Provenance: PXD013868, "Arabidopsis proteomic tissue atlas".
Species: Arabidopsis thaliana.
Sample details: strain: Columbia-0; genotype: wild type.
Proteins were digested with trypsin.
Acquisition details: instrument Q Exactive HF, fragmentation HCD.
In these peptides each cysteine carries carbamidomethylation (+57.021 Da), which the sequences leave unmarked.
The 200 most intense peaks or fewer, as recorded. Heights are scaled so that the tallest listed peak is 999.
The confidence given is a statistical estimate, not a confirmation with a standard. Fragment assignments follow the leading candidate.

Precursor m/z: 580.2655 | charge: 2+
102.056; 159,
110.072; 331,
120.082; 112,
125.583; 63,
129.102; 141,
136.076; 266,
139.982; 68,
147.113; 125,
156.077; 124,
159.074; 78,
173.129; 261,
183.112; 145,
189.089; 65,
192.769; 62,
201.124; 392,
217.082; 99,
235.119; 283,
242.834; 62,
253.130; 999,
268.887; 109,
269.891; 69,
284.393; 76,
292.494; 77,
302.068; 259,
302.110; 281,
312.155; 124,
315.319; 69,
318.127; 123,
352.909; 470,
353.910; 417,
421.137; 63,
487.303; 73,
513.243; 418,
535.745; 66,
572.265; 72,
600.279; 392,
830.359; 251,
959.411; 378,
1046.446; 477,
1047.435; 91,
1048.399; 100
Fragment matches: y1 +H = 156.077; y2 +P = 253.130; y4 +PY = 513.243; y5 +S = 600.279; y8 +ETE = 959.411; y9 +S = 1046.446; b2 +IS = 201.124; y2-H2O = 235.119; b2-H2O = 183.112; b3-H2O = 312.155; a2 = 173.129; int SE-CO = 189.089; int SE = 217.082; Imm-E = 102.056; Imm-H = 110.072; Imm-Y = 136.076
Ranked matches:
1. ISETESPYPH | 99%
Modified residues: none
Precursor mass error: -2.5 ppm
Explained intensity: 59%
Bond coverage: 6 of 9
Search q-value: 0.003
Measured neutral mass: 1158.516 Da
Stretches of unproven order: E3-E5, P7-Y8